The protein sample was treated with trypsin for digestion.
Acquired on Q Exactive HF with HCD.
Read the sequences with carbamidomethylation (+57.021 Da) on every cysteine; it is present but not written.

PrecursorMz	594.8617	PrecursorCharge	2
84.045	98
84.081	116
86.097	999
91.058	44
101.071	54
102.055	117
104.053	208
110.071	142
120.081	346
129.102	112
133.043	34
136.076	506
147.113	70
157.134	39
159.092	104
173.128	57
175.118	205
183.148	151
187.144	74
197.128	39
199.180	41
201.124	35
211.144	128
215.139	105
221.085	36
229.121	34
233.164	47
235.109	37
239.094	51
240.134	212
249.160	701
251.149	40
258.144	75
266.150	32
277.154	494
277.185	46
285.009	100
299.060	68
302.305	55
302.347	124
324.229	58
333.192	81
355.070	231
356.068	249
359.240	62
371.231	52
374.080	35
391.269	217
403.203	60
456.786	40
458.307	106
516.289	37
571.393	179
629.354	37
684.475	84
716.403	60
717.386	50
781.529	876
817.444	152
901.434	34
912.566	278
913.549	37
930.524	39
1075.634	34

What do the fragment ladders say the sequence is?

The precursor is at m/z 594.8617, its charge is 2+, and its neutral mass is 1187.709 Da.

The y ladder begins at 19.018 (water plus a proton) and is read from the C-terminus:
y1 175.118: +156.100 = R
y3 359.240: +184.122 = a gap (could be A + L/I, in either order)
y4 458.307: +99.067 = V
y5 571.393: +113.086 = L/I
y6 684.475: +113.082 = L/I
y7 781.529: +97.054 = P
y8 912.566: +131.037 = M
y9 1075.634: +163.068 = Y
Last y ion to MH+: 113.08 = L/I

That gives LYMPLLV[184.122 Da]R; these steps do not settle the rest. Any L could be I.

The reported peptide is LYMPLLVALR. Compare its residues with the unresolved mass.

184.122: AL, 184.121 by calculation
Calculated mass 1187.710 Da; observed 1187.709 Da.

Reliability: 0.99
Interpreted peaks: 86.097: immonium L/I; 104.053: immonium M; 136.076: immonium Y; 175.118: y1; 183.148: int. PL-CO; 211.144: int. PL; 249.160: a2; 277.154: b2; 324.229: int. PLL; 359.240: y3; 391.269: y7++; 456.786: y8++; 458.307: y4; 571.393: y5; 684.475: y6; 781.529: y7; 912.566: y8; 1075.634: y9